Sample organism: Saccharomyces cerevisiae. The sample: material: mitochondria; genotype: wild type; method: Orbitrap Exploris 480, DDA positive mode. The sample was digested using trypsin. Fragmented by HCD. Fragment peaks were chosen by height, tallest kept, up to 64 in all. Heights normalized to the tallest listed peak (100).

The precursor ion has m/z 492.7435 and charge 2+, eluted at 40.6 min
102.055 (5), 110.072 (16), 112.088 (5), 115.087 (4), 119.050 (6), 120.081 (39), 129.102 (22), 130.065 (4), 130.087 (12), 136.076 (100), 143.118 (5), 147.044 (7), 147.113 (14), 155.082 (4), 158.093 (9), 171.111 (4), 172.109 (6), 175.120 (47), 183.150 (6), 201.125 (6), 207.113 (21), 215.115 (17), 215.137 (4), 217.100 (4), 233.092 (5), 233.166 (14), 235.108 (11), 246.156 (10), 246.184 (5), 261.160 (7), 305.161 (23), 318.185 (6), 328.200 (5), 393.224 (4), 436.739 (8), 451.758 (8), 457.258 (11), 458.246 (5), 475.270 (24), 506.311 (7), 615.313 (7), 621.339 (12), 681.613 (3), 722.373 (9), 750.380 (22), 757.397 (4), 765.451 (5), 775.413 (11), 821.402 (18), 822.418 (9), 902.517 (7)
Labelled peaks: y1 at 175.120 | y2 at 246.156 | y3 at 393.224 | y4 at 506.311 | y5 at 621.339 | y6 at 750.380 | b2 at 235.108 | y1-NH3 at 158.093 | b2-H2O at 217.100 | a2 at 207.113 | int LF-CO at 233.166 | int LF at 261.160 | imm. E at 102.055 | imm. R-NH3 at 112.088 | imm. F at 120.081 | imm. Y at 136.076
Best candidate: YAEDLFAR (99%)
Modified residues: none | Elemental formula: C45H65N11O14 | Share of listed intensity explained: 51% | Cleavages seen: 6 of 7 | Precursor neutral mass: 983.472 Da | Residues whose order the peaks leave open: Y1-A2